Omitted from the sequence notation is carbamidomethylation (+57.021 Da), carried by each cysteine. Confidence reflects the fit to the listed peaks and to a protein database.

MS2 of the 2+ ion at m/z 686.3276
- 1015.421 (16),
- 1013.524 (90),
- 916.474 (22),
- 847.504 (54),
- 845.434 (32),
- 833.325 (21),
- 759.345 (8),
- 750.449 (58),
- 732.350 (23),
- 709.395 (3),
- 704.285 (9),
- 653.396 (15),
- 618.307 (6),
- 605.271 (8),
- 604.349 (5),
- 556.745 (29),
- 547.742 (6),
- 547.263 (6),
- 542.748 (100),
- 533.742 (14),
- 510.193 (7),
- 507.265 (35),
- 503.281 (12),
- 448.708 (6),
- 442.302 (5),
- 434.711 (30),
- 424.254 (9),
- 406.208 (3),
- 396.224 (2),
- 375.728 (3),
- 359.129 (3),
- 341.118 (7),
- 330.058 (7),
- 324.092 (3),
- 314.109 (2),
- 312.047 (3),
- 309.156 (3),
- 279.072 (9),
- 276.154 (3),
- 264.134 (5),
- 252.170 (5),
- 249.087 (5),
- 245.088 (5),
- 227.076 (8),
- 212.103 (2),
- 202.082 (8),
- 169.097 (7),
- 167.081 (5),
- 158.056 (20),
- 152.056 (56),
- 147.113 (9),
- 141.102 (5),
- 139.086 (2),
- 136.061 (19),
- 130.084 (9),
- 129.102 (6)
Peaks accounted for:
129.10: y1-H2O
130.08: y1-NH3
147.11: y1
158.06: b1
227.08: b2-H2O
245.09: b2
276.15: y2
341.12: b3-H2O
359.13: b3
396.22: internal-NPAL
503.28: y4
507.27: y9++
510.19: b5-NH3
618.31: y5
732.35: y6
845.43: y7
916.47: y8
1013.52: y9
Plausible peptides:
1. [Carbamyl]-NSNPALNDNLEK, probability 0.85
2. another sequence or form, probability 0.15
Mods: carbamylation on the N-terminus
Theoretical neutral mass: 1370.6426 Da
Precursor mass error: -1.4 ppm
Backbone bonds with an ion: 10 of 11
Observed mass: 1370.641 Da

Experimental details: Sample origin: Homo sapiens. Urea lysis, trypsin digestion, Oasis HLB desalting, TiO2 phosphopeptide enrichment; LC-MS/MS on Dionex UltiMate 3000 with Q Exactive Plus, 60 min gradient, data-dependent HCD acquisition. Sample details: material: cancer cell line. Peptides were produced with trypsin as the protease. The data come from Q Exactive Plus.